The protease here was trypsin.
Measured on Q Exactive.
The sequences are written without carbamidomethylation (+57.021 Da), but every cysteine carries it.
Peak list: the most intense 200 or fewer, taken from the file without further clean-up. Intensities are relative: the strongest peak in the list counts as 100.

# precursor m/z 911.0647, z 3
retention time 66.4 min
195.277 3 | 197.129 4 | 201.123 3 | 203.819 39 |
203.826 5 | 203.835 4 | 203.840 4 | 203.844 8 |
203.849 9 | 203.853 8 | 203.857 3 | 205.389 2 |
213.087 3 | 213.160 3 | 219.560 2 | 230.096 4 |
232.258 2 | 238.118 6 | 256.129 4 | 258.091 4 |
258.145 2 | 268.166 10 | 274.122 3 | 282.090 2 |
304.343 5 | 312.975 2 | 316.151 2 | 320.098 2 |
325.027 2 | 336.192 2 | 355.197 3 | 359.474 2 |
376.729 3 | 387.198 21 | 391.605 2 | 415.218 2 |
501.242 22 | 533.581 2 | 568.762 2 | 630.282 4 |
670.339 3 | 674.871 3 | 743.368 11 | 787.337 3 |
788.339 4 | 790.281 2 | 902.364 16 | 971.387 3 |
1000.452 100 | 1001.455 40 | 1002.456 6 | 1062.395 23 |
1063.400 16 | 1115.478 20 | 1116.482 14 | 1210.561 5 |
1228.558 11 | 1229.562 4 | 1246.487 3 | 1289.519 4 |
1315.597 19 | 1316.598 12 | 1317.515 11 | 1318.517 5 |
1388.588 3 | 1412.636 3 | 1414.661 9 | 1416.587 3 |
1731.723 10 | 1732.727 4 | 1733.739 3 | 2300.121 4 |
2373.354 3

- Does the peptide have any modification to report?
  The answer is no.

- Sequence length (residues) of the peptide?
  It has 23 residues.

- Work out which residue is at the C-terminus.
  Arginine (R).

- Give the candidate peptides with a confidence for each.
  AWRDEEDCPSAVSLDPCLENPDR [0.99]

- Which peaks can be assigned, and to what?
  201.12 int SL, 213.09 int DP, 230.10 int CP-CO, 238.12 int PSA-H2O, 256.13 int PSA, 258.09 int CP, 258.15 int SAV, 274.12 int CL, 316.15 int SLD, 355.20 int PSAV, 387.20 y3+, 415.22 int VSLD, 501.24 y4+, 630.28 y5+, 743.37 y6+, 787.34 b6+, 902.36 b7+, 1000.45 y8+, 1001.46 y8+ M+1, 1002.46 y8+ M+2, 1062.40 b8+, 1063.40 b8+ M+1, 1115.48 y9+, 1116.48 y9+ M+1, 1210.56 y10-H2O+, 1228.56 y10+, 1229.56 y10+ M+1, 1246.49 b10+, 1289.52 a11+, 1315.60 y11+, 1316.60 y11+ M+1, 1317.52 b11+, 1318.52 b11+ M+1, 1388.59 a12+, 1414.66 y12+, 1416.59 b12+, 1731.72 b15+, 1732.73 b15+ M+1, 1733.74 b15+ M+2